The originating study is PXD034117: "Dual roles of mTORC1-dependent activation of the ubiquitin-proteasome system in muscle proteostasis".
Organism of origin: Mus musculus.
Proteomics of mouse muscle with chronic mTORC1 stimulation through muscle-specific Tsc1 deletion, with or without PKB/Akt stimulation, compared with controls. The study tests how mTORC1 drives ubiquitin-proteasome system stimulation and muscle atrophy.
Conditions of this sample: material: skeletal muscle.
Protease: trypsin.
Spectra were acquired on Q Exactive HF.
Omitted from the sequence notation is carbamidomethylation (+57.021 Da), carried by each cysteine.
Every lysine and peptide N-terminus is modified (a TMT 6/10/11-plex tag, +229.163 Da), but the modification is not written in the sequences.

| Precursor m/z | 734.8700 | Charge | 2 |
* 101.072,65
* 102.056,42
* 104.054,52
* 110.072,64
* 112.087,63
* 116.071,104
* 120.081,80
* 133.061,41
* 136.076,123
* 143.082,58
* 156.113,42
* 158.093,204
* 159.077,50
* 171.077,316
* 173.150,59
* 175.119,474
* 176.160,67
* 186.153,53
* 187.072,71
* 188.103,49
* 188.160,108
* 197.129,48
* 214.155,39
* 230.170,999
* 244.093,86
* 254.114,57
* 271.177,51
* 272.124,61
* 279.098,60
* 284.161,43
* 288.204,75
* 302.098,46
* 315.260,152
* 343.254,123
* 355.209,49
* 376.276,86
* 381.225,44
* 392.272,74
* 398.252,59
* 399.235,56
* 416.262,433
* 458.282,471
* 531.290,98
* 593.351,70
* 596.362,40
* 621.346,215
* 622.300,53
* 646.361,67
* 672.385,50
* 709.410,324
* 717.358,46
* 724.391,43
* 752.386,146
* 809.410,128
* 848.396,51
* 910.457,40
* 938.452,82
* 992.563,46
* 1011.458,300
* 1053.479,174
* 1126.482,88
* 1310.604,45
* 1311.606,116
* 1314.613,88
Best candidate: IDYMGEDQLR
Match probability: 99%
Mods: only the fixed ones | Molecular formula: C60[13C]4H102N15[15N]O21S | From protein: Troponin T, slow skeletal muscle (Tnnt1, O88346) | Taxon: Mus musculus | Neutral mass: 1467.725 Da | Cleavage: one end was not made by the enzyme | Residues whose order the peaks leave open: none
Assignments: y1 175.119, y2 288.204, y3 416.262, y4 531.290, y6 717.358, y7 848.396, y8 1011.458, y9 1126.482, b1 343.254, b2 458.282, b3 621.346, b4 752.386, b5 809.410, b6 938.452, b7 1053.479, y1-NH3 158.093, y2-NH3 271.177, y3-H2O 398.252, y3-NH3 399.235, a1 315.260, a3 593.351, a4 724.391, a6 910.457, GE-CO internal 159.077, GE internal 187.072, DQ internal 244.093, DY internal 279.098, GED internal 302.098, Imm-Q 101.072, Imm-E 102.056, Imm-M 104.054, Imm-R-NH3 112.087, Imm-Y 136.076, cleaved tag 230.170